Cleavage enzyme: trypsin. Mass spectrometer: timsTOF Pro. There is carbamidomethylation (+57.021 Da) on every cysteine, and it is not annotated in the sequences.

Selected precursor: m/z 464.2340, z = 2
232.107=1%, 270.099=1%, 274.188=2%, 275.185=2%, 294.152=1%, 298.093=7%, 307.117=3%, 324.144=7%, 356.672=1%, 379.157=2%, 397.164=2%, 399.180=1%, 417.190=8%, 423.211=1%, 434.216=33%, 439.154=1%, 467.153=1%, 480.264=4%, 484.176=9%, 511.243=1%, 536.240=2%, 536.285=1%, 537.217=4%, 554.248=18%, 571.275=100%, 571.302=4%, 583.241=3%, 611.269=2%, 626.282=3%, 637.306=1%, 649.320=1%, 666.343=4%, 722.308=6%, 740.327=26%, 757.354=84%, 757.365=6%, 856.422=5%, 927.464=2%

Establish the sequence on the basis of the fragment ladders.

The precursor m/z of 464.2340 at charge 2+ translates to a neutral mass of 926.453 Da.

The y series goes from the C-terminus, and its starting value is water plus a proton (19.018):
y2 274.188: +255.170 = a gap consistent with R + V
y3 434.216: +160.028 = C(+57.02)
y4 571.275: +137.059 = H
y5 757.354: +186.079 = W
y6 856.422: +99.068 = V
Step from the last y ion to MH+: 71.04 = A

Combined: AVWHC<gap 255.170>. These steps give only the mass of each gap.

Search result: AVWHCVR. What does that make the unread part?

255.170: VR, 255.170 by calculation
Calculated mass 926.454 Da; observed 926.453 Da.

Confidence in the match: 0.99
Assignments:
- y2+, 274.19
- y3+, 434.22
- y4+, 571.28
- y5+, 757.35
- y6+, 856.42
- y3-NH3+, 417.19
- y4-NH3+, 554.25
- y5-NH3+, 740.33
- precursor+, 927.46
- internal-HC-CO, 270.10
- internal-HC, 298.09
- internal-WH, 324.14
- internal-HCV, 397.16
- internal-VWH, 423.21
- internal-WHC, 484.18
- internal-VWHC, 583.24